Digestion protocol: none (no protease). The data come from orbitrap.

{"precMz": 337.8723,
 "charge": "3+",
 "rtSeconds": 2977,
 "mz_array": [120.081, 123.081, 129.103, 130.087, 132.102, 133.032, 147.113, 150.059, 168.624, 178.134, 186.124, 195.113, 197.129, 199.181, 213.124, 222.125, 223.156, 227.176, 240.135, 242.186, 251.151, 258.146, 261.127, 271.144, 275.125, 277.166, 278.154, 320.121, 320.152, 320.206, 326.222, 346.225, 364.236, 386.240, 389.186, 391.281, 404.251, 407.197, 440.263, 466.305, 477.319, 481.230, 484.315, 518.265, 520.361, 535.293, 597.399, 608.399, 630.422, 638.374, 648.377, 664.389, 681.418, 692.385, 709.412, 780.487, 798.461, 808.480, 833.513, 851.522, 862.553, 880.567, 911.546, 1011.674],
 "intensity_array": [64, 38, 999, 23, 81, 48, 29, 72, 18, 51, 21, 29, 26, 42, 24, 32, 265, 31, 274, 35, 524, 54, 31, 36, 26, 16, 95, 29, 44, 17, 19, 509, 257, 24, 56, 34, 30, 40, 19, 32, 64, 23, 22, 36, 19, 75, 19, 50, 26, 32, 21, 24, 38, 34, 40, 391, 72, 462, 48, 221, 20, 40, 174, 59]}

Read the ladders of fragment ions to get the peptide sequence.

Neutral precursor mass: 1010.595 Da, from m/z 337.8723 at charge 3+.

y series | from C-terminus | start H2O + H+ (19.018):
y1 150.059: +131.041 = M
y2 278.154: +128.095 = K
y3 407.197: +129.043 = E
y4 535.293: +128.096 = K
y5 648.377: +113.084 = L/I
MH+ minus the last y ion: 363.23 = residues not identified by this step

b ladder from the N-terminus, baseline proton = 1.007:
b2 251.151: +250.144 = a mass that would fit H + L/I
b3 364.236: +113.085 = L/I
b4 477.319: +113.083 = L/I
b(n) 862.553: +385.234 = residues not identified by this step
Difference between MH+ less water and the last b ion: 131.04 = M

The steps fix <gap 250.144>LLKEKM, where a mass stands for residues that they leave open. Mass does not tell L from I, so L stands for either.

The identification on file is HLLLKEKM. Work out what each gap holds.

250.144 = HL (calculated 250.143)
Peptide mass: 1010.595 Da (calculated).

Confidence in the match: confident, 99%
What each peak is:
150.059	y1+
223.156	a2+
251.151	b2+
261.127	y2-NH3+
278.154	y2+
346.225	b3-H2O+
364.236	b3+
386.240	int KEK
389.186	y3-H2O+
407.197	y3+
477.319	b4+
484.315	int LLKE
518.265	y4-NH3+
535.293	y4+
648.377	y5+
862.553	b7+